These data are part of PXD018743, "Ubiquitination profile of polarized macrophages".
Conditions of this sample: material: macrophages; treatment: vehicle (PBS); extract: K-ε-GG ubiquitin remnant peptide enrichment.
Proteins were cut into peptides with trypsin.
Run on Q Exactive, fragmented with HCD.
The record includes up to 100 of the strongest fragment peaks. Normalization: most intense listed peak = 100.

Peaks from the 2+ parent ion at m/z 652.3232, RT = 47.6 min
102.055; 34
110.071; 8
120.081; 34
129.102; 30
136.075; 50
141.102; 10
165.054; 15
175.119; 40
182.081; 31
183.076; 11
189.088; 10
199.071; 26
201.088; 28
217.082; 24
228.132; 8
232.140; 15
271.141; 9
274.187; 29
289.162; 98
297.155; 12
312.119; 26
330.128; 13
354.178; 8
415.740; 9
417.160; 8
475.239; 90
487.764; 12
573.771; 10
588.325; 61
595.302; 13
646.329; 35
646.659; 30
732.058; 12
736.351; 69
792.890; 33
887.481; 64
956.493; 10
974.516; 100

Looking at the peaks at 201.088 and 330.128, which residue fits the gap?
Observed 129.040, residue mass 129.043, matched to glutamate (E).

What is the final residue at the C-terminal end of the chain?
Arginine, i.e. R.

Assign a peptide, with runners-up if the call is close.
{"[Acetyl]-ASESGK[GG]LWGGR": "99%"}

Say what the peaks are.
102.06 -> immonium E; 175.12 -> y1; 183.08 -> b2-H2O; 189.09 -> SE-CO internal; 199.07 -> SE-H2O internal; 201.09 -> b2; 217.08 -> SE internal; 232.14 -> y2; 289.16 -> y3; 312.12 -> b3-H2O; 330.13 -> b3; 415.74 -> y6^2+; 417.16 -> b4; 475.24 -> y4; 487.76 -> y8^2+; 588.33 -> y5; 887.48 -> y7; 956.49 -> y8-H2O; 974.52 -> y8

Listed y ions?
y1, y2, y3, y4, y5, y6, y7 and y8.

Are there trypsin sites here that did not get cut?
It has none.